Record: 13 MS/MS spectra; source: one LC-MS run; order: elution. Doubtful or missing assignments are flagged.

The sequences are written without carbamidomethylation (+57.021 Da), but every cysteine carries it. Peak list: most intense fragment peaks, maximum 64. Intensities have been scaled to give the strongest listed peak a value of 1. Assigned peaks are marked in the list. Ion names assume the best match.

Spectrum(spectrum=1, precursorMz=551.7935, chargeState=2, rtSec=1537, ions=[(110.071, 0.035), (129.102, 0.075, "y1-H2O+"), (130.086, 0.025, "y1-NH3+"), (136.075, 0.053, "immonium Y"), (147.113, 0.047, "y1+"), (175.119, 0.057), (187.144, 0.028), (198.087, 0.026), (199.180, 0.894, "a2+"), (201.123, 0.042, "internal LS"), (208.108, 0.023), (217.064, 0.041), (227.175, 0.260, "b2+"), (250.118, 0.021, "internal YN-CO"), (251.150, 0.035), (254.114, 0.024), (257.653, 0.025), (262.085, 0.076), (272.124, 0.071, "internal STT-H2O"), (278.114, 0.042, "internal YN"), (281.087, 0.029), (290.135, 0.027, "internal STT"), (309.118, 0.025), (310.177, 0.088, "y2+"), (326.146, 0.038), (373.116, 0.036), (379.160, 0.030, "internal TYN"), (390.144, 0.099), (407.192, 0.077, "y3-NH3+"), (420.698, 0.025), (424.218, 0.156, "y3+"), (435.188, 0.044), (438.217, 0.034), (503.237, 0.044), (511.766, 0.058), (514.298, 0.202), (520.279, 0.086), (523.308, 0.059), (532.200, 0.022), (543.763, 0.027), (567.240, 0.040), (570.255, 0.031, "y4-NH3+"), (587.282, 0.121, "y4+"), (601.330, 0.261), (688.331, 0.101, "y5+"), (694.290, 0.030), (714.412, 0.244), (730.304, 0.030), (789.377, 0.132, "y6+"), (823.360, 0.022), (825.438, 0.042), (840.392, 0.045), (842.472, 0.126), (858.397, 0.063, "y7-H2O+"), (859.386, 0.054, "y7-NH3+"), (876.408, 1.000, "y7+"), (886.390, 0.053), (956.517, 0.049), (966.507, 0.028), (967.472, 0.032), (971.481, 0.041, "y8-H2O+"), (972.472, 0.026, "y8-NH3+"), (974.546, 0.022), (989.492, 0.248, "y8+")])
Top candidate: ILSTTYNYK
Probability: 0.99
Error: +1.7 ppm; Share of listed intensity explained: 63%; Bonds covered: 8 of 8; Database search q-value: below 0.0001

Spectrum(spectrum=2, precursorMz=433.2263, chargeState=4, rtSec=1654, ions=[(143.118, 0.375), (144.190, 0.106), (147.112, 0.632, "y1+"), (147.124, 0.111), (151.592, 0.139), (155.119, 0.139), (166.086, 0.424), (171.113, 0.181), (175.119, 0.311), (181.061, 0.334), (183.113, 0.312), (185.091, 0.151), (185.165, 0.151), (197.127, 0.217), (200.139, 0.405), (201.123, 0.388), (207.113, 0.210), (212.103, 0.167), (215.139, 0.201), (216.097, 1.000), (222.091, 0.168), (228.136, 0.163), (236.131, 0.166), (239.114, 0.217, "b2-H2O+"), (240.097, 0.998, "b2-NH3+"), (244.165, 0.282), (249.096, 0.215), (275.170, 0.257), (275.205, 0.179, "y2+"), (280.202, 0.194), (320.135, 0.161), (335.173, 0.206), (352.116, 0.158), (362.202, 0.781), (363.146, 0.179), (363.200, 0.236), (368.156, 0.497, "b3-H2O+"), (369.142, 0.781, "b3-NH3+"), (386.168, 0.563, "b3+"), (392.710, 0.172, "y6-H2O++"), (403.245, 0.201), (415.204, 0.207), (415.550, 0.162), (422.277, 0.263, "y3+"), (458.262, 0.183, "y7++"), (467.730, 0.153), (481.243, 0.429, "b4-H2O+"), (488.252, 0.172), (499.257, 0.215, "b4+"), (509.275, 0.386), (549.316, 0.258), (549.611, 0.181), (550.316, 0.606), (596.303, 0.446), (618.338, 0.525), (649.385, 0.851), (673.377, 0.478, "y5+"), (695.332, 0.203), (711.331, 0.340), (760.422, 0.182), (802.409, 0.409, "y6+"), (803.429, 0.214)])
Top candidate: QQEITTNLENHFKK
Probability: 0.99
Error: -2.0 ppm; Share of listed intensity explained: 31%; Bonds covered: 8 of 13; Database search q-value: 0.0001

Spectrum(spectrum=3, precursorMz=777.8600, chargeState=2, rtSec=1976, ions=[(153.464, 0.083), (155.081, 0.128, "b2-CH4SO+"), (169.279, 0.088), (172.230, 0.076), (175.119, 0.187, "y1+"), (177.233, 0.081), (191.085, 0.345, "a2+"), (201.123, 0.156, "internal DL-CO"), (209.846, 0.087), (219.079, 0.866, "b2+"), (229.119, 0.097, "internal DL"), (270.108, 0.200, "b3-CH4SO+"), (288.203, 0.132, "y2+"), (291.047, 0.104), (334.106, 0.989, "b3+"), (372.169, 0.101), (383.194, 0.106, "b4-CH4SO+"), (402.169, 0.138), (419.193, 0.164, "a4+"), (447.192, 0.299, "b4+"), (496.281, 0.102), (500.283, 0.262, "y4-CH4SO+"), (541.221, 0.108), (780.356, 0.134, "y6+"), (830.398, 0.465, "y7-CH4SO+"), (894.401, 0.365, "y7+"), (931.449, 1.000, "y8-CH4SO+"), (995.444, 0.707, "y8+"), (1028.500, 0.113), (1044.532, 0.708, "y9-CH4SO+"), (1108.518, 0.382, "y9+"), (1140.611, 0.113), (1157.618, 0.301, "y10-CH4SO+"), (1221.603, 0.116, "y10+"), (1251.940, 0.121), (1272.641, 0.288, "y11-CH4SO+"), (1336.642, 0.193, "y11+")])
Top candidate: M(ox)ADLLTNTDM(ox)EIR
Probability: 0.99
Error: -0.7 ppm; Share of listed intensity explained: 87%; Bonds covered: 8 of 12; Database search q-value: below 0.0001

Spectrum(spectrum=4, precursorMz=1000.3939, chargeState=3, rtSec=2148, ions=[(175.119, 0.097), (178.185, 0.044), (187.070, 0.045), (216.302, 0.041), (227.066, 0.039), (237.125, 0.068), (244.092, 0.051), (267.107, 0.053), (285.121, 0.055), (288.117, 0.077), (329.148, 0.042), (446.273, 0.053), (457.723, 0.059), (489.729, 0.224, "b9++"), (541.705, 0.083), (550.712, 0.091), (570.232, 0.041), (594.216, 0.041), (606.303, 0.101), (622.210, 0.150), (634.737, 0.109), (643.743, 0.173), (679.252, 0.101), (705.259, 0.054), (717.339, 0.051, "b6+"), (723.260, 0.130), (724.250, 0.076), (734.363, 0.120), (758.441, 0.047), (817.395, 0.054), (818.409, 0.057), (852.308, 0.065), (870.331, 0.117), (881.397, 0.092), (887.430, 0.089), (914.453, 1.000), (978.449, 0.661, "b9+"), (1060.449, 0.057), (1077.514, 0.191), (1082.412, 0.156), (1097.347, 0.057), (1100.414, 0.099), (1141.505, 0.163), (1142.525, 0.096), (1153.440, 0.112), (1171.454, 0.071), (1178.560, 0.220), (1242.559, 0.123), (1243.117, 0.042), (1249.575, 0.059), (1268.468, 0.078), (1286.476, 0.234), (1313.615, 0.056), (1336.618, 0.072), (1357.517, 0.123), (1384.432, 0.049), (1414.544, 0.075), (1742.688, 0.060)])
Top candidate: KEESKDSSSSSSSSSSDSSSDEEEEEEK
Probability: 0.60

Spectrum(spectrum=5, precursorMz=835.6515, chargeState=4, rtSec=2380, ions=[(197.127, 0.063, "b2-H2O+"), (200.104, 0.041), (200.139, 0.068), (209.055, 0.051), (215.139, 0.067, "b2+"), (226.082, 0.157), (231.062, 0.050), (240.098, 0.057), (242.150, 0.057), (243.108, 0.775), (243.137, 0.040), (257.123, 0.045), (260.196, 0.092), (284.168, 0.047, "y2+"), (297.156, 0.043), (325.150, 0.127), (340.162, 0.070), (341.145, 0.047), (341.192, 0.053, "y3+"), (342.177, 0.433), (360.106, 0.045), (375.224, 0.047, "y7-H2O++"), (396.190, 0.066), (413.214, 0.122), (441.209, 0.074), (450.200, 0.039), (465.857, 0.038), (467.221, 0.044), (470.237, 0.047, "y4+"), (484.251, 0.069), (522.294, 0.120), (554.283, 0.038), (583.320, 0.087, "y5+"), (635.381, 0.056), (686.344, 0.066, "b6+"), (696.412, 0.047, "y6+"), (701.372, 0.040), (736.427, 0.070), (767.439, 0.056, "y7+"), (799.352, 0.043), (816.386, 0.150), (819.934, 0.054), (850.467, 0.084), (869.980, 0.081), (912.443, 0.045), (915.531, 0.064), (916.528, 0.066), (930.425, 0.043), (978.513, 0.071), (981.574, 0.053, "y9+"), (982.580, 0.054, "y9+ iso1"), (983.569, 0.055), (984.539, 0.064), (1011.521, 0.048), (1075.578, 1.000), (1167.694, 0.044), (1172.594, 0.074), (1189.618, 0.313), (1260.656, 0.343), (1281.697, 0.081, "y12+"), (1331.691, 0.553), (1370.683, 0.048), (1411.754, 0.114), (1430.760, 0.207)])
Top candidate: LTSQQQAQEDDDDEVNIEDGKTLAILEGHK
Probability: 0.90
Error: +0.6 ppm; Share of listed intensity explained: 10%; Bonds covered: 10 of 29; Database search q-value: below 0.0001

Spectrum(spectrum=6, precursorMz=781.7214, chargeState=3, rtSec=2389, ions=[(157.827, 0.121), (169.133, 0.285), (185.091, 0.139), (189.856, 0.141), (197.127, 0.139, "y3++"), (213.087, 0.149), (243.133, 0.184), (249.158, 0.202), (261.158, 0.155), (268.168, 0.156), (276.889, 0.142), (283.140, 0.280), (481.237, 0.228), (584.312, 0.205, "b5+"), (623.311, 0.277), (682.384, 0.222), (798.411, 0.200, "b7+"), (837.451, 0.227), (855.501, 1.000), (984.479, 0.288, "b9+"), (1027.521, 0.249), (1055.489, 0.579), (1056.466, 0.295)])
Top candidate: RIGQEVDGEAVGDEFKGYVFK
Probability: 0.60

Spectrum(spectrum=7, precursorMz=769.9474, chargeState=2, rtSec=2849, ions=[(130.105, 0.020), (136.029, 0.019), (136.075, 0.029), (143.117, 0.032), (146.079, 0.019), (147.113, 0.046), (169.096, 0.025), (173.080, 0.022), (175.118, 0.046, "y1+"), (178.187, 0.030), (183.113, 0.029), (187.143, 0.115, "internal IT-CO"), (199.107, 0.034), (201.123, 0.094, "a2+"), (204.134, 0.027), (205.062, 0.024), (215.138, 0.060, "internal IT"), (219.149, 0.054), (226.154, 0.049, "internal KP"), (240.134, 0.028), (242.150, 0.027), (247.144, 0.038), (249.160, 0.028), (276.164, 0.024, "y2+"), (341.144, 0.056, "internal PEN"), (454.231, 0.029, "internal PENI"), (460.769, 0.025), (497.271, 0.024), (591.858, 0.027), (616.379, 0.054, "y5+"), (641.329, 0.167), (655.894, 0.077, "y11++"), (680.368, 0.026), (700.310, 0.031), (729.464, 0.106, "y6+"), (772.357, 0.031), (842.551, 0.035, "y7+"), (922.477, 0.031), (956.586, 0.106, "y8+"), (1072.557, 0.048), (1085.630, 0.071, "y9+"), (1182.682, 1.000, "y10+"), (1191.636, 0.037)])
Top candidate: DIKPENILLNITR
Probability: 0.99
Error: -1.7 ppm; Share of listed intensity explained: 66%; Bonds covered: 9 of 12; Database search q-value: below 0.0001

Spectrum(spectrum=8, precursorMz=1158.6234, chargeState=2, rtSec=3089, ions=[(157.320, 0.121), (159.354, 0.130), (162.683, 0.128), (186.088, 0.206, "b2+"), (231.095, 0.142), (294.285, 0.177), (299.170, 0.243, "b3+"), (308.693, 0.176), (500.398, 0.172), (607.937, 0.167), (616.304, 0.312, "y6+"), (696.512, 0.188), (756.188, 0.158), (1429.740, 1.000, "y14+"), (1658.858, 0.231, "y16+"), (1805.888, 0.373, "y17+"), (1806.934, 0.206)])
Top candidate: GQILVFTQPLIGNYGVPSGEAR
Probability: 0.90
Error: +2.1 ppm; Share of listed intensity explained: 57%; Bonds covered: 6 of 21; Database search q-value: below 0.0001

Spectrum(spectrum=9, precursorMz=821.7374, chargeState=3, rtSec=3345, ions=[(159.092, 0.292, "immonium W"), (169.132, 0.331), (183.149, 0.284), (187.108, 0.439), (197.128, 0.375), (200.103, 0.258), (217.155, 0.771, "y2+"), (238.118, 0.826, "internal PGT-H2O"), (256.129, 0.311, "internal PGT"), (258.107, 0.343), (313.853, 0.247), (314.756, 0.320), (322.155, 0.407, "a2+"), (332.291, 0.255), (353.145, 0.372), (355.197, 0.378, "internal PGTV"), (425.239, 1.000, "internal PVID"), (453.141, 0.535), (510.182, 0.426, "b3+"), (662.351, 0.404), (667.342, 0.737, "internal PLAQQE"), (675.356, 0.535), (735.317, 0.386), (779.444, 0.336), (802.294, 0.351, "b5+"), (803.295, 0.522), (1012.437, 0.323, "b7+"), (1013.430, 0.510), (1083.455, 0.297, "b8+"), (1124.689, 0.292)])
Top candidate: WYCYEPLAQQEPVIDPGTVVV
Probability: 0.90
Error: +3.1 ppm; Share of listed intensity explained: 48%; Bonds covered: 5 of 20; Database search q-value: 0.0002

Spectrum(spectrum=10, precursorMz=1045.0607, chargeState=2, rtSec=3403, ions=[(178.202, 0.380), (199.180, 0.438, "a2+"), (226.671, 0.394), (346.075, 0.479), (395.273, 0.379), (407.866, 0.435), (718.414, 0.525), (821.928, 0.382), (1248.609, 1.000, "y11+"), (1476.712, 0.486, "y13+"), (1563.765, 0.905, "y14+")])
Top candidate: LLISVSDLTSEINSLQSNR
Probability: 0.60

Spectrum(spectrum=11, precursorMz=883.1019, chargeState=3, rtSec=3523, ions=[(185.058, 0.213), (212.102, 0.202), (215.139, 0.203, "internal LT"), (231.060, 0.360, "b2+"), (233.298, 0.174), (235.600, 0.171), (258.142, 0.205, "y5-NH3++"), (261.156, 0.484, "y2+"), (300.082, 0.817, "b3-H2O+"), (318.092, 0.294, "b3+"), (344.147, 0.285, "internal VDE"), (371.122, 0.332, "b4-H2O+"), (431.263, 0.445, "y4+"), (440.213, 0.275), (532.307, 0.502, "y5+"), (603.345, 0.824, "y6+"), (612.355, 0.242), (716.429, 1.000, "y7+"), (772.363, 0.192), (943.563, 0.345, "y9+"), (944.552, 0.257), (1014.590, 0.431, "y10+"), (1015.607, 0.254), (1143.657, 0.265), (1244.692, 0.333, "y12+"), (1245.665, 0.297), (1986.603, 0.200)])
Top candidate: DDSASSGIVDEVDLTEANILATGLNK
Probability: 0.90
Error: -1.3 ppm; Share of listed intensity explained: 71%; Bonds covered: 10 of 25; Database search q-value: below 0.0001

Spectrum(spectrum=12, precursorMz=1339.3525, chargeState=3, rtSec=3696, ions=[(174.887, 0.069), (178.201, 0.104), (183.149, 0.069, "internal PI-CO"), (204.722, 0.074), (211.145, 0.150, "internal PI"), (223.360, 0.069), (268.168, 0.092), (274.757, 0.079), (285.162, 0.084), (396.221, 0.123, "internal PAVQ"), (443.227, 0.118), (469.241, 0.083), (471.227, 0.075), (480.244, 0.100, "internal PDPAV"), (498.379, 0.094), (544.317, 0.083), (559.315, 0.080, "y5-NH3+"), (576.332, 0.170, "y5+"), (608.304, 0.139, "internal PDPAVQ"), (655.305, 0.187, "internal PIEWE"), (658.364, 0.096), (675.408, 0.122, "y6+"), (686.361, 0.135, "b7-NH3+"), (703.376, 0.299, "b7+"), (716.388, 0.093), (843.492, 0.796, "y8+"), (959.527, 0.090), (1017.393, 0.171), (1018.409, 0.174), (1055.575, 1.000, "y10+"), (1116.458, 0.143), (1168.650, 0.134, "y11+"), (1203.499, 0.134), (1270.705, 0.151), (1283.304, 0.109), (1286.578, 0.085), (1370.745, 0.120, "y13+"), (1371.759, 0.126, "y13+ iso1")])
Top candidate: IFSAANVPIEWESCDVSPIFVNGLTTIPDPAVQSITK
Probability: 0.60

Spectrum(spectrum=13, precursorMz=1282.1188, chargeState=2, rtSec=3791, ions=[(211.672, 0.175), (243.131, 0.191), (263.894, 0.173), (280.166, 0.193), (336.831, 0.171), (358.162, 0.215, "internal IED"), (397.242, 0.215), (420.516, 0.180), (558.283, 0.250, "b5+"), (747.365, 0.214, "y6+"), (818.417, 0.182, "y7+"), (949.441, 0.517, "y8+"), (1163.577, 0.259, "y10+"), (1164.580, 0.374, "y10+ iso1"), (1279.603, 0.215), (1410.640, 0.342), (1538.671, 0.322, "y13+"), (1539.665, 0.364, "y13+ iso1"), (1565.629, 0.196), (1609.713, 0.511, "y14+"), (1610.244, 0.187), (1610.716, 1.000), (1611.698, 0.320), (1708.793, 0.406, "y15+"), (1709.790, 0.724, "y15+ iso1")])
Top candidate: VTIEDPSIVAEMDTIMANVETER
Probability: 0.90
Error: +1.5 ppm; Share of listed intensity explained: 55%; Bonds covered: 8 of 22; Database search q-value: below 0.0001

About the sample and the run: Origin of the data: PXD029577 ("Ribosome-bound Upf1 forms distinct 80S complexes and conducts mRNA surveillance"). Material from Saccharomyces cerevisiae was analysed. The study asks when and how the nonsense-mediated mRNA decay factors Upf1, Upf2 and Upf3 associate with ribosomes in yeast. FLAG-tagged wild-type and mutant Upf proteins were immunopurified with their bound ribosomes, and the input and immunopurified ribosome fractions were analysed by mass spectrometry. Biological triplicates of each strain were measured in technical triplicate. Sample details: method: Orbitrap Fusion Lumos, C-terminal FLAG tag dataset. Protein cleavage by trypsin.